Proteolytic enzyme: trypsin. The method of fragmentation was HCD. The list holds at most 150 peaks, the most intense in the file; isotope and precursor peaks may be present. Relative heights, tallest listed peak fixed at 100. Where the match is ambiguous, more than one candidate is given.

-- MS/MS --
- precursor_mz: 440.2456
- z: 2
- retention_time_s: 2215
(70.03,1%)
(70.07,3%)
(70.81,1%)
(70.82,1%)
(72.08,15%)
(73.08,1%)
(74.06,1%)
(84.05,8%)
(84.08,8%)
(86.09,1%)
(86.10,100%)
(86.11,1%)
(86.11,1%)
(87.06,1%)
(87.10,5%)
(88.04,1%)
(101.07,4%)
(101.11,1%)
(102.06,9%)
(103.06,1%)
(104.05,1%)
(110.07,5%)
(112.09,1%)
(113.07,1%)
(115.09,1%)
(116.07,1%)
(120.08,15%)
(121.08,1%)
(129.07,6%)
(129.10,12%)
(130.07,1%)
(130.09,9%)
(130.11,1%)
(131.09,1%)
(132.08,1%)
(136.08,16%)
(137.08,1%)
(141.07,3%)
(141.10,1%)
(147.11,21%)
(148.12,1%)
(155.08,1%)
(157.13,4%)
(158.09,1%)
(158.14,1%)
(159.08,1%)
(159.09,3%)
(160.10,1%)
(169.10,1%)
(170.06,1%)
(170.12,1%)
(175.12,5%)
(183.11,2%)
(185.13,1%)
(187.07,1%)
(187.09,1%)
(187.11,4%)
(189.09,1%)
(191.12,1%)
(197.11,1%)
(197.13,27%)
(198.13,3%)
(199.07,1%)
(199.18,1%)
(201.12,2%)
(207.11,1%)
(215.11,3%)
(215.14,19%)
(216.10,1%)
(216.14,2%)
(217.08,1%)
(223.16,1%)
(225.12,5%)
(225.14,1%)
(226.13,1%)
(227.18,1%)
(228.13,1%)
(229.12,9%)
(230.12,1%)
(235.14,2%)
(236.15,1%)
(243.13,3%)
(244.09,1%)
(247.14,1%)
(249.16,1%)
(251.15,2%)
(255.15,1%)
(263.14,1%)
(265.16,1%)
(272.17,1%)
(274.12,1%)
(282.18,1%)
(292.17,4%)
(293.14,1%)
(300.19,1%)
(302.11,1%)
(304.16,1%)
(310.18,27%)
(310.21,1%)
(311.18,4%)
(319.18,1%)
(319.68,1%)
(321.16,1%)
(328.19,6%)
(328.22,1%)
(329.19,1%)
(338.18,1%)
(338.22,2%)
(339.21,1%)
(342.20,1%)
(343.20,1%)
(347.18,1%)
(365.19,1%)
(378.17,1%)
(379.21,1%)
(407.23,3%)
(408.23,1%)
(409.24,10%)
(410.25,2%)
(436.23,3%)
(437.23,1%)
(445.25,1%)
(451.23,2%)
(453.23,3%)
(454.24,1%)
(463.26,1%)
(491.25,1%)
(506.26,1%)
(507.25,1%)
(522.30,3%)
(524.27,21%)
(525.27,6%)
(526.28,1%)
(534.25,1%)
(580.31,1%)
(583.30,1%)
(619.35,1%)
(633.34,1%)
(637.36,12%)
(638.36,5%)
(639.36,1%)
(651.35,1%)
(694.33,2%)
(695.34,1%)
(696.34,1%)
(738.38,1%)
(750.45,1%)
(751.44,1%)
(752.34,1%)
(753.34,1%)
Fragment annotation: 147.11 = y1 +K, 310.18 = y2 +Y, 409.24 = y3 +V, 524.27 = y4 +D, 637.36 = y5 +L, 319.18 = y5^2, 750.45 = y6 +L, 243.13 = b2 +EL, 129.10 = y1-H2O, 130.09 = y1-NH3, 292.17 = y2-H2O, 506.26 = y4-H2O, 507.25 = y4-NH3, 619.35 = y5-H2O, 225.12 = b2-H2O, 453.23 = b4-H2O, 102.06 = a1, 215.14 = a2, 328.22 = a3, 199.18 = LL-CO internal, 201.12 = LD-CO internal, 227.18 = LL internal, 229.12 = LD internal, 235.14 = VY-CO internal, 263.14 = VY internal, 328.19 = LDV internal, 342.20 = LLD internal, 378.17 = DVY internal, 491.25 = LDVY internal, 72.08 = imm V, 84.05 = imm E-H2O, 84.08 = imm K-NH3, 86.10 = imm L/I, 88.04 = imm D, 101.11 = imm K, 136.08 = imm Y, 73.08 = imm V M+1, 103.06 = a1 M+1, 130.11 = y1-H2O M+1, 131.09 = y1-NH3 M+1, 137.08 = imm Y M+1, 148.12 = y1 M+1, 216.14 = a2 M+1, 226.13 = b2-H2O M+1, 230.12 = LD internal M+1, 236.15 = VY-CO internal M+1, 311.18 = y2 M+1, 319.68 = y5^2 M+1, 329.19 = LDV internal M+1, 410.25 = y3 M+1, 454.24 = b4-H2O M+1, 525.27 = y4 M+1, 526.28 = y4 M+2, 638.36 = y5 M+1, 639.36 = y5 M+2, 751.44 = y6 M+1
Call: ELLDVYK
Confidence in the match: 99%
Modified residues: none; Intensity explained: 70%; Backbone bonds with an ion: 6 of 6; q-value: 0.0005; Observed mass: 878.477 Da; Residues whose order the peaks leave open: none